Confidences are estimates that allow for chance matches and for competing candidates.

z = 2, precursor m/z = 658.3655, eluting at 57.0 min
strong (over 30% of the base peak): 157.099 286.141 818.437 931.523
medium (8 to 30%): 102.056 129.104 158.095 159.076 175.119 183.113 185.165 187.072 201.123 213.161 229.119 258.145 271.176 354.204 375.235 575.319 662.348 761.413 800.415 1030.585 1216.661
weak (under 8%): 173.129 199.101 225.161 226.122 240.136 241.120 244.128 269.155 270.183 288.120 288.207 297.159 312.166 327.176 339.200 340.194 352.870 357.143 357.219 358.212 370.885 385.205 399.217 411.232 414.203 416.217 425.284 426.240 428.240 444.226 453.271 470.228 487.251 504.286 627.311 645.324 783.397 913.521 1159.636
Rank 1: VGEVLGVSAESLR
Probability correct: 99%
Other contenders: none
Molecular formula: C56H98N16O20
Calculated monoisotopic mass: 1314.7143 Da
Intensity explained: 85%
Bond coverage: 12 of 12
Protein's organism: Corynebacterium glutamicum
Neutral mass: 1314.716 Da
Residues the ladder does not order: none
Explained peaks: 175.119 [y1], 288.207 [y2], 375.235 [y3], 504.286 [y4], 575.319 [y5], 662.348 [y6], 761.413 [y7], 818.437 [y8], 931.523 [y9], 1030.585 [y10], 1159.636 [y11], 1216.661 [y12], 157.099 [b2], 286.141 [b3], 385.205 [b4], 158.095 [y1-NH3], 271.176 [y2-NH3], 357.219 [y3-H2O], 358.212 [y3-NH3], 487.251 [y4-NH3], 645.324 [y6-NH3], 800.415 [y8-H2O], 913.521 [y9-H2O], 129.104 [a2], 258.145 [a3], 159.076 [int. SA], 173.129 [int. SL-CO], 183.113 [int. SL-H2O], 185.165 [int. VL-CO], 187.072 [int. GE], 201.123 [int. SL], 213.161 [int. VL], 229.119 [int. EV], 244.128 [int. GVS], 270.183 [int. VLG], 288.120 [int. SAE], 102.056 [imm E]

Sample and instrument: The sample comes from Corynebacterium glutamicum ATCC 13032. Recorded for this sample: strain: ATCC 13032; genotype: wild type; material: cells; medium: glucose minimal medium; time: late exponential phase; treatment: regular iron; dose: 36 µM iron. The digestion used trypsin. Spectra from TripleTOF 6600.